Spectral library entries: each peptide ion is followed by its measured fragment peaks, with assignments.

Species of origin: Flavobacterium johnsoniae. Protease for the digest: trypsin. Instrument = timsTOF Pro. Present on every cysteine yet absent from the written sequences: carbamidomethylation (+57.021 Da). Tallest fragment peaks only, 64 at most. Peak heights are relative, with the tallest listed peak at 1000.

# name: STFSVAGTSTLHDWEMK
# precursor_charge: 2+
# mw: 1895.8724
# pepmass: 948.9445
idx	mass	Height	assignment
1	1896.880	1000	parent
2	1878.864	166
3	950.945	144
4	486.241	105
5	405.176	78	b4-H2O
6	278.157	70	y2
7	1304.618	69	b13
8	423.189	61	b4
9	1307.595	52
10	733.352	51	b8-H2O
11	593.276	43	y4
12	708.297	38	y5
13	313.152	37
14	490.241	37
15	1146.533	36	y9
16	308.162	35	a3
17	934.447	34
18	1247.571	34	y10
19	359.157	33
20	468.224	33
21	477.247	33
22	530.263	33
23	1001.523	33
24	846.364	31
25	558.274	30
26	494.257	30
27	781.871	30	y14 2+ 13C
28	575.743	29
29	306.144	29
30	339.165	27
31	575.283	26	b6-H2O
32	855.409	26
33	593.300	25	b6
34	781.366	25	y14 2+
35	399.200	24
36	845.360	23	y6
37	1377.664	23
38	436.218	22
39	1198.569	22
40	318.140	22	b3-H2O
41	703.736	22
42	1375.616	22	y12
43	557.276	21
44	998.464	21
45	273.129	21
46	1034.519	21	b11-H2O
47	1100.523	21
48	681.371	20
49	854.969	20
50	867.432	20
51	884.420	20
52	1059.497	19	y8
53	1189.600	19	b12
54	1358.611	19	y12-NH3
55	257.091	18
56	555.267	17
57	958.448	17	y7
58	1305.582	17
59	652.315	17
60	402.367	16
61	405.100	16
62	614.311	15
63	861.709	15
64	959.439	14
//
ID confidence: high

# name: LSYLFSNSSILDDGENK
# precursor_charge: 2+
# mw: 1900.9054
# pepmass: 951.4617
idx	mass	Height	assignment
1	1901.922	1000	parent
2	1278.581	440	y12
3	677.273	436	y6
4	477.272	395	b4
5	364.186	378	b3
6	346.178	338	b3-H2O
7	790.355	279	y7
8	1425.650	265	y13
9	562.245	237	y5
10	1904.979	216
11	596.345	212	a5
12	449.276	205	a4
13	493.247	203
14	1883.899	181
15	1077.512	171	y10
16	1701.785	169	y15
17	1407.627	160	y13-H2O
18	624.338	158	b5
19	990.467	143	y9
20	790.368	130
21	606.331	118	b5-H2O
22	711.374	115	b6
23	447.218	97	y4
24	1905.018	87
25	825.417	84	b7
26	934.955	81
27	1191.552	79	y11
28	261.152	75
29	261.159	75	y2
30	1094.542	73	b10-H2O
31	1885.906	72
32	1520.698	71	y14-H2O
33	511.260	63
34	1112.570	62	b10
35	511.247	60
36	521.239	54
37	693.364	52	b6-H2O
38	982.460	49	b9-NH3
39	529.243	46
40	913.474	46
41	944.958	44
42	1617.811	44
43	912.432	44	b8
44	903.443	42	y8
45	1865.893	40
46	461.276	39
47	868.378	37
48	1191.538	37
49	895.422	37	b8-NH3
50	704.318	36	y13-H2O 2+
51	483.267	35
52	999.485	34	b9
53	580.283	33
54	581.277	31
55	466.233	30
56	971.456	30
57	433.211	28
58	505.207	28
59	1208.629	27	b11-NH3
60	201.122	26	b2
61	693.346	26
62	730.368	26
63	981.464	25	b9-H2O
64	341.110	24
//
ID confidence: high

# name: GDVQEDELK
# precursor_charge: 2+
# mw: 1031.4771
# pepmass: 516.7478
idx	mass	Height	assignment
1	761.374	1000	y6
2	633.305	636	y5
3	1033.501	464
4	225.134	228
5	860.434	213	y7
6	746.343	205
7	431.222	175
8	422.204	162	y7-NH3 2+
9	518.760	141
10	504.269	134	y4
11	258.105	129	QE internal
12	485.150	129
13	508.261	129
14	381.185	126	y6 2+
15	743.360	121	y6-H2O
16	840.391	121
17	453.208	116
18	725.331	116
19	730.278	111
20	534.267	109
21	371.136	104
22	371.230	102	y3-H2O
23	647.350	102
24	668.327	102
25	501.245	99
26	343.143	93
27	510.180	93
28	891.948	93
29	357.125	84
30	634.291	84
31	755.278	84	b7-H2O
32	256.145	83
33	744.335	83	y6-NH3
34	683.307	81
35	904.400	81
36	403.203	79
37	615.269	63
38	584.263	60
39	597.287	60
40	667.337	60
41	867.422	60
42	715.356	58
43	372.583	50
44	820.255	48
45	222.098	41
46	761.400	26
47	556.245	25
48	382.174	21	b4-H2O
//
ID confidence: high

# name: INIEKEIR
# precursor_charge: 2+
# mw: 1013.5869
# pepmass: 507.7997
idx	mass	Height	assignment
1	802.438	1000
2	674.381	657	y5
3	784.427	473
4	915.521	327
5	545.340	286	y4
6	417.246	188	y3
7	458.266	188
8	393.206	155
9	786.425	112
10	288.201	98	y2
11	785.413	83
12	768.437	77
13	341.217	59	b3
14	383.718	49
15	628.328	47
16	311.208	45
17	337.697	41	y5 2+
18	230.113	39
19	401.725	39
20	459.771	38
21	385.196	36
22	497.240	35
23	387.184	33	EKE internal
24	598.352	33	b5
25	386.209	32
26	647.838	31
27	440.744	31
28	407.229	30
29	481.217	29
30	669.375	29
31	768.381	29
32	604.305	28
33	458.279	27
34	767.402	26
35	242.147	26
36	752.365	26
37	257.122	25
38	498.222	25
39	287.130	25
40	396.181	25
41	397.228	25
42	528.311	25	y4-NH3
43	727.401	25	b6
44	270.141	25
45	441.253	25
46	606.303	25
47	747.430	25
48	435.187	23
49	555.259	23
50	739.417	23
51	842.490	23
52	273.129	23
53	796.404	23
54	359.178	22
55	468.255	22
56	470.220	22
57	899.492	22
58	326.172	21
59	393.252	20
60	449.259	20
61	655.348	20
62	567.343	20
63	668.401	19
64	490.775	18
//
ID confidence: fairly high

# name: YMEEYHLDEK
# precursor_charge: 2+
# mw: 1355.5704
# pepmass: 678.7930
idx	mass	Height	assignment
1	1356.583	1000	parent
2	1193.515	428	y9
3	1062.477	310	y8
4	933.431	217	y7
5	671.287	133
6	641.332	119	y5
7	1081.415	101	b8
8	658.277	97
9	276.157	84	y2
10	929.440	79
11	596.745	74	b9-H2O 2+
12	219.112	69
13	815.391	69
14	267.117	64	a2
15	787.318	61
16	424.145	61	b3
17	258.144	51	y2-H2O
18	653.789	51
19	504.256	47
20	594.234	44
21	655.308	44
22	664.787	44
23	769.308	44
24	414.209	43
25	1054.439	41
26	517.214	40
27	311.177	37
28	610.807	33
29	623.260	33
30	837.295	33
31	273.134	33
32	972.442	33
33	1065.428	32
34	268.112	32
35	555.241	32
36	805.385	32
37	1052.515	32
38	643.332	31
39	803.345	31
40	357.146	31
41	431.173	31
42	859.392	31
43	423.262	29
44	507.868	29
45	661.280	29
46	807.408	29
47	588.162	29
48	919.353	29
49	1046.467	28
50	662.262	27
51	736.294	27
52	387.165	25
53	663.252	25
54	954.501	25
55	1085.160	25
56	853.307	25	b6
57	1009.391	25
58	1081.595	25
59	700.371	24
60	515.260	24
61	689.322	24
62	529.247	23
63	664.293	22
64	805.362	22
//
ID confidence: high